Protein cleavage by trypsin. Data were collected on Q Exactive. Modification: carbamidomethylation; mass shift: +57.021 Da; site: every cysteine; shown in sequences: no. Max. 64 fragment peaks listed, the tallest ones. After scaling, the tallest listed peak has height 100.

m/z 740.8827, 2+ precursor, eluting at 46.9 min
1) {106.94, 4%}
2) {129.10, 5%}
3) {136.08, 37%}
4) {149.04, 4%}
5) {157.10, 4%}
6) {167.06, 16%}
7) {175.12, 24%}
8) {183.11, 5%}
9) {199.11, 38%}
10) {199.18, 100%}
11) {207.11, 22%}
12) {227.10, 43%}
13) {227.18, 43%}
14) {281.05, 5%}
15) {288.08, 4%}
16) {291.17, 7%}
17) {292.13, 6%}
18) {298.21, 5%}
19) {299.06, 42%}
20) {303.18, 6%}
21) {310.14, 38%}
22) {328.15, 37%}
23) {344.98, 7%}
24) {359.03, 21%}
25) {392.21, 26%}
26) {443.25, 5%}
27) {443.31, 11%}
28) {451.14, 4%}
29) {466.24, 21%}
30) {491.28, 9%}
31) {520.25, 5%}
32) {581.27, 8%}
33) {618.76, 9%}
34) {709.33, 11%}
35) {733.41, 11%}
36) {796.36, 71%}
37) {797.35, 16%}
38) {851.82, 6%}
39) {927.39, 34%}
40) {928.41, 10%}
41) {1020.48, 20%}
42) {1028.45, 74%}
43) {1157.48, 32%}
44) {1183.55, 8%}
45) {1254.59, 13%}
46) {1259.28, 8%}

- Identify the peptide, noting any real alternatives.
  LIAYGDDIEVTGSK
Match confidence: secure

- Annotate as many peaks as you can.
  y1-H2O = 129.10; immonium Y = 136.08; a2 = 199.18; b2 = 227.18; internal GDD = 288.08; y3 = 291.17; internal AYG = 292.13; b3 = 298.21; y4 = 392.21; internal IEVT = 443.25; internal YGDD = 451.14; y5 = 491.28; y7 = 733.41; y10 = 1020.48; y11 = 1183.55; y12 = 1254.59

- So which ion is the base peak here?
  The identity of the m/z 199.18 peak is a2: the first 2 residues (LI), charge 1+, minus CO.